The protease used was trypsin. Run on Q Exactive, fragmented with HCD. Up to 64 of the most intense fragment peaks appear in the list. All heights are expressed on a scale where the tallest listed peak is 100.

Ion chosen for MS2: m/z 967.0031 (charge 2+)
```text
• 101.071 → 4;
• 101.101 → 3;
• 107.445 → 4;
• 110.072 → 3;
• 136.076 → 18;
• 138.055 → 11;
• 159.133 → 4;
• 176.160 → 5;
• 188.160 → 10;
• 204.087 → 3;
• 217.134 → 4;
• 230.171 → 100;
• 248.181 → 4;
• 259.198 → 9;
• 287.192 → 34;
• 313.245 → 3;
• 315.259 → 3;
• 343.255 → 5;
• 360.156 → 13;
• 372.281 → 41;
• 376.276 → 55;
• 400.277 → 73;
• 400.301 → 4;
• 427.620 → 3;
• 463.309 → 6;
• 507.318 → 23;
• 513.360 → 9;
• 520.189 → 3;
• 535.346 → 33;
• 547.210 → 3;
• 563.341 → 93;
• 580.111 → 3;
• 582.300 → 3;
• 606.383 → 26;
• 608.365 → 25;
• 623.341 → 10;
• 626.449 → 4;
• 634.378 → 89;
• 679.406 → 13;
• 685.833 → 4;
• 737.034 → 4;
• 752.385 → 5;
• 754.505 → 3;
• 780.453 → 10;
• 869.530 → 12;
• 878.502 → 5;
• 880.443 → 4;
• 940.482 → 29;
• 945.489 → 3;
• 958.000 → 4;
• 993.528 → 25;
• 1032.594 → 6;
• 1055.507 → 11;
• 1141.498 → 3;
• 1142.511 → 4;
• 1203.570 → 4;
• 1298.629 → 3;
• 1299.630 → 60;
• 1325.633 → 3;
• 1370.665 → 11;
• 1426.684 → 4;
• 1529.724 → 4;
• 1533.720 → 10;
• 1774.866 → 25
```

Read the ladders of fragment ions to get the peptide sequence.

From precursor m/z 967.0031 and charge 2+, the neutral mass comes to 1931.992 Da.

y ions read from the C-terminal end; the starting point is water plus a proton (19.018):
y1 376.276: +357.258 = K(+229.16)
y2 507.318: +131.042 = M
y3 608.365: +101.047 = T
y4 679.406: +71.041 = A
y5 780.453: +101.047 = T
y6 940.482: +160.029 = C(+57.02)
y7 1055.507: +115.025 = D
y9 1299.630: +244.123 = possibly F + P, or L/I + M (order not shown)
y10 1370.665: +71.035 = A
y11 1533.720: +163.055 = Y
From: last y ion; to: whole peptide (MH+); difference: 399.28 = possibly A + V, or G + L/I, after taking off the terminal +229.16 (order not shown)

Here is the b series, read from the N-terminus and starting from a proton (1.007):
b1 287.192: +286.185 = G with the terminal +229.16
b2 400.277: +113.085 = L/I
b3 563.341: +163.064 = Y
b4 634.378: +71.037 = A
b6 878.502: +244.124 = possibly F + P, or L/I + M (order not shown)
b7 993.528: +115.026 = D
b? 1325.633: +332.105 = a gap, left open
b? 1426.684: +101.051 = T
Between the last b ion and the whole peptide (MH+ - H2O): 488.30 = possibly K(+229.16) + M (order not shown)

Sequence with mass gaps: [TMT6plex]-GLYA[244.124]DC[Carbamidomethyl]TATMK[TMT6plex]. I and L are not distinguished.

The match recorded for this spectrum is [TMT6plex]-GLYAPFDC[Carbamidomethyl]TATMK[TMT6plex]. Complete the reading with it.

PF weighs 244.121, for the gap of 244.124.
Peptide mass: 1931.989 Da (calculated).

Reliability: 99%
Assigned peaks: 376.276 = y1, 507.318 = y2, 608.365 = y3, 679.406 = y4, 780.453 = y5, 940.482 = y6, 1055.507 = y7, 1299.630 = y9, 1370.665 = y10, 685.833 = y10++, 1533.720 = y11, 287.192 = b1, 400.277 = b2, 563.341 = b3, 634.378 = b4, 878.502 = b6, 993.528 = b7, 1325.633 = b10, 1426.684 = b11, 259.198 = a1, 372.281 = a2, 535.346 = a3, 606.383 = a4, 958.000 = precursor-H2O++, 360.156 = PFD internal, 520.189 = PFDC[Carbamidomethyl] internal, 136.076 = Imm-Y, 230.171 = cleaved tag